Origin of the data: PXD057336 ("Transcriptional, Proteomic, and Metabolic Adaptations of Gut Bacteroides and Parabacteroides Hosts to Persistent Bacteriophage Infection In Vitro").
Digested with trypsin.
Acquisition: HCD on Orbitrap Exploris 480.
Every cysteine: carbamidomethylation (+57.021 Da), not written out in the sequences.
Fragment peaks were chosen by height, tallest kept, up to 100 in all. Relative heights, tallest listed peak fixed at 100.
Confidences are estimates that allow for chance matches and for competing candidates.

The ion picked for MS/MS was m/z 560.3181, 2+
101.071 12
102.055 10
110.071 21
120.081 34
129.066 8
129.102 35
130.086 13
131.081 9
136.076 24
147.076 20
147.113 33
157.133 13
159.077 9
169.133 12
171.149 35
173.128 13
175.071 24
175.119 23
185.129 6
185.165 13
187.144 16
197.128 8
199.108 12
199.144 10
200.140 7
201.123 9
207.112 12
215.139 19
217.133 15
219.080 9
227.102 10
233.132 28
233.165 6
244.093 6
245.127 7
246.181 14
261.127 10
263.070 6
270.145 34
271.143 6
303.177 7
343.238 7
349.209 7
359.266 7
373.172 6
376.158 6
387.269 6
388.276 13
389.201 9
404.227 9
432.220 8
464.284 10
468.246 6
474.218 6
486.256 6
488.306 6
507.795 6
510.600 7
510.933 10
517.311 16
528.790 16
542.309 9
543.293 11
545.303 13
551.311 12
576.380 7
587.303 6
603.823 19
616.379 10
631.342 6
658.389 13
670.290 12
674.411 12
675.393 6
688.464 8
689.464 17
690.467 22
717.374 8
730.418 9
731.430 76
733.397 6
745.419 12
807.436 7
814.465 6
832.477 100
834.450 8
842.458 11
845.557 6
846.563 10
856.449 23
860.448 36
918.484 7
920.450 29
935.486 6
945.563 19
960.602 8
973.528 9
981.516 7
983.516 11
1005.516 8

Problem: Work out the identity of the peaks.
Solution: y1 147.113 | y2 246.181 | y3 359.266 | y4 488.306 | y6 674.411 | y7 731.430 | y8 832.477 | y9 945.563 | b2 175.071 | b4 389.201 | b10 973.528 | y1-H2O 129.102 | y1-NH3 130.086 | y8-H2O 814.465 | y9-H2O^2 464.284 | y10-H2O^2 507.795 | b3-H2O 270.145 | b9-H2O 856.449 | a2 147.076 | precursor-H2O^2 551.311 | internal GSVE 373.172 | imm E 102.055

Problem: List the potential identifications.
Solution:
#1 SSLTGSVEIVK (confident)
Probably mixed in: VVDM[+15.9949]LLEQR, charge 2, m/z 559.80; its peaks: y1 175.119 | b2 199.144 | y2 303.177 | y3 432.220 | y4 545.303 | y5 658.389 | y7 920.450